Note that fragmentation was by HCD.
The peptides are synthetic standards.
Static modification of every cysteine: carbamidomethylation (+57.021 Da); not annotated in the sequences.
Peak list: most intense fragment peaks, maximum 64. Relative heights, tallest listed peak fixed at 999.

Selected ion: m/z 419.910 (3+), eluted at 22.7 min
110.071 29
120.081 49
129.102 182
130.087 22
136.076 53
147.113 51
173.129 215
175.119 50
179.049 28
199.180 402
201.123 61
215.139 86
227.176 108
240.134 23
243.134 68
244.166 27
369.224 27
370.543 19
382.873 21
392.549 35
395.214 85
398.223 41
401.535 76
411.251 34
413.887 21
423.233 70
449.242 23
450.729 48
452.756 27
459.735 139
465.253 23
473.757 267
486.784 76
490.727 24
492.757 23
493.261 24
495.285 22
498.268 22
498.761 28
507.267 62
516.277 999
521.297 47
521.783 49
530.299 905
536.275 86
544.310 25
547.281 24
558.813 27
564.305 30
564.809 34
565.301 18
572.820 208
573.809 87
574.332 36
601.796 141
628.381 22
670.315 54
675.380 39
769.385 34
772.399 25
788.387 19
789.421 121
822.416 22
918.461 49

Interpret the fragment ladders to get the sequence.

A neutral mass of 1256.708 Da follows from the precursor at m/z 419.910 with charge 3+.

Beginning at water plus a proton (19.018), read the y ions from the C-terminus:
y1 147.113: +128.095 = K
y2 244.166: +97.053 = P
y? 574.332: +330.166 = residues not identified by this step
y? 675.380: +101.048 = T
y? 789.421: +114.041 = N
y? 918.461: +129.040 = E
MH+ - last y ion: 339.25 = residues not identified by this step

Together the steps give <gap 339.25>ENT<gap 330.166>PK, with each open stretch written as its mass.

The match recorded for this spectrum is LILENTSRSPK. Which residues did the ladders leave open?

LIL accounts for the 339.25 gap (calc. 339.252).
SRS accounts for the 330.166 gap (calc. 330.165).
Its calculated mass is 1256.709 Da, and the precursor gives 1256.708.

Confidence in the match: 99%
Interpreted peaks: y(1)-H2O = 129.102; y(1)-NH3 = 130.087; y(1) = 147.113; a(2) = 199.180; int. LE-CO = 215.139; b(2) = 227.176; int. LE = 243.134; y(2) = 244.166; y(7)++ = 395.214; y(8)-H2O++ = 450.729; y(8)++ = 459.735; y(9)-H2O++ = 507.267; y(9)++ = 516.277; y(10)-NH3++ = 564.305; y(10)-NH3++ M+1 = 564.809; y(10)++ = 572.820; y(5) = 574.332; y(6) = 675.380; y(7)-NH3 = 772.399; y(7) = 789.421; y(8) = 918.461